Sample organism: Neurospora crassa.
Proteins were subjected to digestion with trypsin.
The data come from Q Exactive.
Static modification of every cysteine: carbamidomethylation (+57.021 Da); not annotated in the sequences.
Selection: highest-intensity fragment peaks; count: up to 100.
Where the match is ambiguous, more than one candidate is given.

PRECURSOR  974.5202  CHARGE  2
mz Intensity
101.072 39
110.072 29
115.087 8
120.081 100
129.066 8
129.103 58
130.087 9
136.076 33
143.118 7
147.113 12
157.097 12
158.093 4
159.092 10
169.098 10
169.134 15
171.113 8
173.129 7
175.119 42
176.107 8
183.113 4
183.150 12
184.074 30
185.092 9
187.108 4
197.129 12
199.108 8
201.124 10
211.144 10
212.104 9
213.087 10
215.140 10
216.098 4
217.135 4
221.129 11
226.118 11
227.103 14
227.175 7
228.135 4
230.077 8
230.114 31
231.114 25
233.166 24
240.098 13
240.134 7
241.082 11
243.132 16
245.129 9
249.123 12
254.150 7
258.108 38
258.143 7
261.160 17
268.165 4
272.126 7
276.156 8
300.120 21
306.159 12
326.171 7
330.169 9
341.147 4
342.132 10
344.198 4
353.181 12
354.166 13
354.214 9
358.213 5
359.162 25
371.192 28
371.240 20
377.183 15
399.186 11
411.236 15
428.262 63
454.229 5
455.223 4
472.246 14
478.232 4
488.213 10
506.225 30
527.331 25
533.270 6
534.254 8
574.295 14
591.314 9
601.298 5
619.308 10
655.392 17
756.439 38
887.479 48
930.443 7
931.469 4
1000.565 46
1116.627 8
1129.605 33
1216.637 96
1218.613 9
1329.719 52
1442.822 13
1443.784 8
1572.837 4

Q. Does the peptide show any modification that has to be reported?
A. No, there is none to report.

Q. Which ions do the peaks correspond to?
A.
y1+ +R	175.119
y3+ +PV	371.240
y4+ +G	428.262
y5+ +V	527.331
y6+ +Q	655.392
y7+ +T	756.439
y8+ +M	887.479
y9+ +L	1000.565
y10+ +E	1129.605
y11+ +S	1216.637
y12+ +L	1329.719
b2+ +FT	249.123
b3+ +Q	377.183
b4+ +E	506.225
b5+ +L	619.308
y1-NH3+	158.093
y3-NH3+	354.214
y4-NH3+	411.236
b2-H2O+	231.114
b4-H2O+	488.213
b5-H2O+	601.298
a2+	221.129
a4+	478.232
a5+	591.314
VG-CO internal	129.103
VG internal	157.097
PV-CO internal	169.134
LS-CO internal	173.129
LS-H2O internal	183.113
PV internal	197.129
LS internal	201.124
TQ-H2O internal	212.104
EL-CO internal	215.140
LL internal	227.175
QV internal	228.135
TQ internal	230.114
QE-H2O internal	240.098
EL internal	243.132
VGP internal	254.150
QE internal	258.108
LSE internal	330.169
QEL-H2O internal	353.181
QEL internal	371.192
imm Q	101.072
imm F	120.081

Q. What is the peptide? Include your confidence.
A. FTQELLSELMTQVGPVR
P(correct): 0.90

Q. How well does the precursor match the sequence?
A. Against the calculated m/z of 974.5141, the error is +6.3 ppm.